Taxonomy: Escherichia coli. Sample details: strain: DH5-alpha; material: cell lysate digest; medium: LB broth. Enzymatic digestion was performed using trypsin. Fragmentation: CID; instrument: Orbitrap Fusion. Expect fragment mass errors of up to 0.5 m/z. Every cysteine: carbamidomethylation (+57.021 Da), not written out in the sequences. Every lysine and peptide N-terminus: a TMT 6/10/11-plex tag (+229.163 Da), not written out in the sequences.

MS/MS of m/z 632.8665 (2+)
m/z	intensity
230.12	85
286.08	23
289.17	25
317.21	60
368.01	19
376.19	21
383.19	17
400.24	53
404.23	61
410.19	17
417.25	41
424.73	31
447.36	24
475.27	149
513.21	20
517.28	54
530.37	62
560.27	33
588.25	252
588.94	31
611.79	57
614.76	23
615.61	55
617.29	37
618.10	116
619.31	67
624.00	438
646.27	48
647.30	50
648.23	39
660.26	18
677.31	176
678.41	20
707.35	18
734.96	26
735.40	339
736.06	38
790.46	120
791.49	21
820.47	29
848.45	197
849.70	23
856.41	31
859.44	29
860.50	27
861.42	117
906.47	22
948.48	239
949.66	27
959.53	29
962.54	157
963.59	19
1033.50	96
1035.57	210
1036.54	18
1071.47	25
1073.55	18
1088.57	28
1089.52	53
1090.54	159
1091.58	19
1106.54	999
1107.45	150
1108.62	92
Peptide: SSAIFINAGR
Match confidence: 0.99
Could also be: none
Mods: only the fixed ones
Calculated monoisotopic mass: 1263.7138 Da
Precursor mass error: +3.7 ppm
Backbone bonds with an ion: 9 of 9
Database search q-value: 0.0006
Protein: Glyoxylate/hydroxypyruvate reductase B (tkrA, P58220)
Protein's organism: Escherichia coli
Residues the ladder does not order: none
Fragment ions: 417.25 (y4) | 530.37 (y5) | 677.31 (y6) | 790.46 (y7) | 861.42 (y8) | 948.48 (y9) | 317.21 (b1) | 404.23 (b2) | 475.27 (b3) | 588.25 (b4) | 735.40 (b5) | 848.45 (b6) | 962.54 (b7) | 1033.50 (b8) | 1090.54 (b9) | 286.08 (y3-NH3) | 400.24 (y4-NH3) | 513.21 (y5-NH3) | 1073.55 (b9-NH3) | 289.17 (a1) | 376.19 (a2) | 447.36 (a3) | 560.27 (a4) | 820.47 (a6) | 624.00 (precursor-H2O^2) | 678.41 (y6+i) | 791.49 (y7+i) | 949.66 (y9+i) | 963.59 (b7+i) | 1091.58 (b9+i)